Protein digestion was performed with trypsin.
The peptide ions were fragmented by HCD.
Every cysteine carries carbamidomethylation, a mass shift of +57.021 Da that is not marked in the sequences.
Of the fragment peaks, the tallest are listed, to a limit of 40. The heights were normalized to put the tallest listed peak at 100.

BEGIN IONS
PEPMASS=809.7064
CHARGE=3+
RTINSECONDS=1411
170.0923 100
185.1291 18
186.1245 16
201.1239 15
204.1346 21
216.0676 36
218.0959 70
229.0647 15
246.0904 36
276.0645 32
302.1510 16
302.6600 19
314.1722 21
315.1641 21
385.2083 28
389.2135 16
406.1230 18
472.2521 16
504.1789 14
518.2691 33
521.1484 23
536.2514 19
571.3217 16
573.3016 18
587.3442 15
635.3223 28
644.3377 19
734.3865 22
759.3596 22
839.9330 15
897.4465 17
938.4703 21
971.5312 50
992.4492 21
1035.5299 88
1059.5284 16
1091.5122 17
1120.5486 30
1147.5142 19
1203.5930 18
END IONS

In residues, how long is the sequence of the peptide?
22 residues.

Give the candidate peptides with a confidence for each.
NMCDIDAGKGDSKPGFVVM(ox)NQK
Posterior probability: 0.99
Alternatives: nothing close

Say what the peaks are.
y3 = 389.2135 | y4 = 536.2514 | y5 = 635.3223 | y6 = 734.3865 | y8 = 938.4703 | y9 = 1035.5299 | y9^2 = 518.2691 | y16^2 = 839.9330 | y17^2 = 897.4465 | y20^2 = 1091.5122 | b2 = 246.0904 | b3 = 406.1230 | b4 = 521.1484 | y4-CH4SO = 472.2521 | y5-CH4SO = 571.3217 | y9-CH4SO = 971.5312 | b2-NH3 = 229.0647 | a2 = 218.0959 | GK internal = 186.1245 | CD internal = 276.0645 | PGF internal = 302.1510 | CDID internal = 504.1789
Probably mixed in: ALEALKEDDTSLQGK, 2+, precursor 809.42. Ions: b2 = 185.1291 | y2 = 204.1346 | b3 = 314.1722 | b4 = 385.2083 | y9 = 992.4492 | y10 = 1120.5486